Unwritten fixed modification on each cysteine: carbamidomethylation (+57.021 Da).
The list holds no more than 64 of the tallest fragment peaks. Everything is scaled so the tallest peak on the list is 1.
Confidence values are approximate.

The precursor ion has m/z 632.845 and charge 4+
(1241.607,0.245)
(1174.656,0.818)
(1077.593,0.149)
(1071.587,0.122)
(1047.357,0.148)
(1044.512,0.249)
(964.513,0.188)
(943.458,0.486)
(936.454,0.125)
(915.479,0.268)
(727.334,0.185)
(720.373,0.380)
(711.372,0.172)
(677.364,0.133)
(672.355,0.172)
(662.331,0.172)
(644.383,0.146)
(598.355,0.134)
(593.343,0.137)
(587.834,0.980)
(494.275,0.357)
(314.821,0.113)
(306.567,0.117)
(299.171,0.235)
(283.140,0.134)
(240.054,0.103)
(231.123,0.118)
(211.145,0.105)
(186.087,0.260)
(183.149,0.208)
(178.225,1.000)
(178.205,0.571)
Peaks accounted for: y(4) at 494.275; y(5) +V at 593.343; y(7) +K[+114.0429]E at 964.513; y(8) +L at 1077.593; y(9) +P at 1174.656; y(9)++ at 587.834; y(10)++ +I at 644.383; b(7) at 943.458; b(10) +IGQ at 1241.607; int IP-CO at 183.149; int GQ at 186.087; int IP at 211.145; int IGQ at 299.171
Shortlist:
* FKLDEFYIGQIPLK[+114.0429]EVTFAR (90%)
Chemical formula: C120H182N28O32; Monoisotopic mass: 2527.3475 Da; Share of listed intensity explained: 49%; Backbone bonds with an ion: 7 of 19; Neutral mass: 2527.351 Da

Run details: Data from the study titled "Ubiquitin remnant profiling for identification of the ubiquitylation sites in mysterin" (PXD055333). Species sampled: Homo sapiens. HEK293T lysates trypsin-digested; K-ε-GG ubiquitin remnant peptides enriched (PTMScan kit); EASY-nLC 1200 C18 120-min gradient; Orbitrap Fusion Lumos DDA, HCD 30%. Experimental condition: strain: HEK293T; material: cells; genotype: mysterin RING finger mutant (H4014N) overexpression; extract: K-ε-GG ubiquitin remnant peptide enrichment. Proteolytic enzyme: trypsin. Instrument and fragmentation method: Orbitrap Fusion Lumos, HCD.